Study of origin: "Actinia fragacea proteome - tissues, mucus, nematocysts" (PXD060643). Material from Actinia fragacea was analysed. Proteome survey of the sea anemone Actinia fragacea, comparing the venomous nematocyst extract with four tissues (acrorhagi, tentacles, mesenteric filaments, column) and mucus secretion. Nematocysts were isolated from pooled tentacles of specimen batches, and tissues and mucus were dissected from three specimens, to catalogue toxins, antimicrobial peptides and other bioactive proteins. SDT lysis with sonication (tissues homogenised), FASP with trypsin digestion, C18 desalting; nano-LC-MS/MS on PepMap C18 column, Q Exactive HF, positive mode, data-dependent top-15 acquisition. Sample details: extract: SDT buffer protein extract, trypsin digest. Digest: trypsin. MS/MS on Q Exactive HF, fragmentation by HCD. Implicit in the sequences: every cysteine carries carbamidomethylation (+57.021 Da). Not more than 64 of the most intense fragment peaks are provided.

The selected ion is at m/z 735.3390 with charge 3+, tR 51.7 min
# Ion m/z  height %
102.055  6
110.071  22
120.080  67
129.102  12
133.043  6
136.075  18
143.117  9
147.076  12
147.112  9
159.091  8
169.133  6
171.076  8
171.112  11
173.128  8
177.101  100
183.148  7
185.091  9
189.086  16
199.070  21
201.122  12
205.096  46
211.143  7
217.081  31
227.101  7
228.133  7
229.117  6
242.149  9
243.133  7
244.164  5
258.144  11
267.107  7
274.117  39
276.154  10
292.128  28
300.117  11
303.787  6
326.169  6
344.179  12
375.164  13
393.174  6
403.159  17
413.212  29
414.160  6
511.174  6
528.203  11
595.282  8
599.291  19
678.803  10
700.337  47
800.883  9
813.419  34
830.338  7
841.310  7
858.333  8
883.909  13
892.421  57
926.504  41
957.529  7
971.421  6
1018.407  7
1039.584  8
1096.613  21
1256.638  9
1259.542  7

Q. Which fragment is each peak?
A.
- y1, 147.112
- y2, 276.154
- y3, 413.212
- y4, 599.291
- y5, 700.337
- y6, 813.419
- y7, 926.504
- y8, 1039.584
- y9, 1096.613
- y10, 1256.638
- y15^2, 892.421
- b2, 205.096
- b3, 292.128
- y1-18, 129.102
- y2-18, 258.144
- y15-17^2, 883.909
- b3-18, 274.117
- b4-18, 403.159
- a2, 177.101
- int. GI-28, 143.117
- int. GI, 171.112
- int. PS, 185.091
- int. SE-28, 189.086
- int. SE-18, 199.070
- int. SE, 217.081
- int. EP, 227.101
- int. HE, 267.107
- int. PSD, 300.117
- int. PSDN, 414.160
- int. PSDNN, 528.203
- imm E, 102.055
- imm H, 110.071
- imm F, 120.080
- imm C(cam), 133.043
- imm W, 159.091

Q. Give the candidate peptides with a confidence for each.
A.
#1 GFSEPSDNNCGILLTWHEK 99%

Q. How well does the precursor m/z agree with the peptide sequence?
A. The deviation from the calculated m/z of 735.3407 is -2.4 ppm.

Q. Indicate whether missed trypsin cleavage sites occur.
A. Zero missed sites.